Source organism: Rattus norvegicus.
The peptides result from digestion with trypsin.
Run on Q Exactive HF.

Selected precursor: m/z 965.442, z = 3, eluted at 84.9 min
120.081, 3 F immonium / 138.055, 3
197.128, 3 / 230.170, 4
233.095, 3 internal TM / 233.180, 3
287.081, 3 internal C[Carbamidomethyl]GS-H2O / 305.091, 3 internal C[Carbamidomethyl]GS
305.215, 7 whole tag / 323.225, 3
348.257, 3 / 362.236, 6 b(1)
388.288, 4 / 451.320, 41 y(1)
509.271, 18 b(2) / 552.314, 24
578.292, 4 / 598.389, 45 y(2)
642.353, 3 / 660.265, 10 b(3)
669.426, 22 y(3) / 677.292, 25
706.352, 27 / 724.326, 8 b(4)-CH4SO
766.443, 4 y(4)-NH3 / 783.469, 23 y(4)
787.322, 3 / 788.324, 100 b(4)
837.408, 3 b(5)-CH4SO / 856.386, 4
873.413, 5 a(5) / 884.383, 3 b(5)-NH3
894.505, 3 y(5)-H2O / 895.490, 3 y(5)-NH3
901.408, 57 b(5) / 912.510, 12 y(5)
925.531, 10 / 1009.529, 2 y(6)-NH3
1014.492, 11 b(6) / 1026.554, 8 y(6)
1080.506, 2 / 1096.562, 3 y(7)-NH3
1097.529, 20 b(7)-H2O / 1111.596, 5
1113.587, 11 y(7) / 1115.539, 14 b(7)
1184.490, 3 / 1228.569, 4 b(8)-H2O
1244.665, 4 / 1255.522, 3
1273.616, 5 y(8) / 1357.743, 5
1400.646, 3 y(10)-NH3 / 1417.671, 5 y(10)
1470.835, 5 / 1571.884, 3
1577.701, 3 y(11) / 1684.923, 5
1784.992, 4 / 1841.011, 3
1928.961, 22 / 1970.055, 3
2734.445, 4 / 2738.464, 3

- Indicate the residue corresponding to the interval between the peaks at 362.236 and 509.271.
  With a residue mass of 147.035, methionine (M) with oxidation matches the gap of 147.035.

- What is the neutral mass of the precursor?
  Evaluating 3 × (m/z − 1.00728) gives 2893.304 Da.

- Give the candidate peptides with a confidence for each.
  1) [TMTpro]-GM[Oxidation]C[Trioxidation]QLITMAC[Carbamidomethyl]GSC[Carbamidomethyl]SNENAFK[TMTpro] (probable)

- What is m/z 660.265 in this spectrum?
  Identity of m/z 660.265: b(3) - the first 3 residues (GMC), charge 1+.

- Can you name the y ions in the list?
  y1, y2, y3, y4, y5, y6, y7, y8, y10 and y11.